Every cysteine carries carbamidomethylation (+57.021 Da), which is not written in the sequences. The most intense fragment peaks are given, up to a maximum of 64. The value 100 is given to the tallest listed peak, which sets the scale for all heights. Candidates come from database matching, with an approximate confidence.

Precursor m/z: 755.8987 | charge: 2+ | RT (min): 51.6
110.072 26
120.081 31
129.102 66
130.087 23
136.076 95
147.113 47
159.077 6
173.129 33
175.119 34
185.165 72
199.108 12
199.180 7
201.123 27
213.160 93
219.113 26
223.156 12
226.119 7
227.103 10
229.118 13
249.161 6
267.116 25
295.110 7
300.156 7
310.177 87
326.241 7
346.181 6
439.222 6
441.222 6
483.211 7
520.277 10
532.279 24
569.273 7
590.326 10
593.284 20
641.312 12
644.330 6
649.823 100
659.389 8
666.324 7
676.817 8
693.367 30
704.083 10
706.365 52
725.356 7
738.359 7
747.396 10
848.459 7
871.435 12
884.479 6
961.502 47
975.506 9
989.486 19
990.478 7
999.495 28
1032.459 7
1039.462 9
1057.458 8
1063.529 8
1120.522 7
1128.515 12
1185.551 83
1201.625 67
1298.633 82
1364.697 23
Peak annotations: 147.113 -> y1 | 310.177 -> y2 | 439.222 -> y3 | 871.435 -> y6 | 999.495 -> y7 | 1128.515 -> y8 | 1185.551 -> y9 | 593.284 -> y9^2 | 1298.633 -> y10 | 649.823 -> y10^2 | 706.365 -> y11^2 | 213.160 -> b2 | 326.241 -> b3 | 1201.625 -> b10 | 1364.697 -> b11 | 129.102 -> y1-H2O | 130.087 -> y1-NH3 | 641.312 -> y10-NH3^2 | 185.165 -> a2 | 747.396 -> precursor-NH3^2 | 300.156 -> int. LGE | 120.081 -> immonium F | 136.076 -> immonium Y
Peptide call: VLLGEQFREEYK (firm)
Mods: none
Elemental formula: C69H107N17O21
Calculated monoisotopic mass: 1509.7827 Da
Mass error: +0.1 ppm
Share of listed intensity explained: 66%
Organism: Homo sapiens
Neutral mass: 1509.783 Da

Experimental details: Sample from Homo sapiens. Fragment ions were generated by HCD.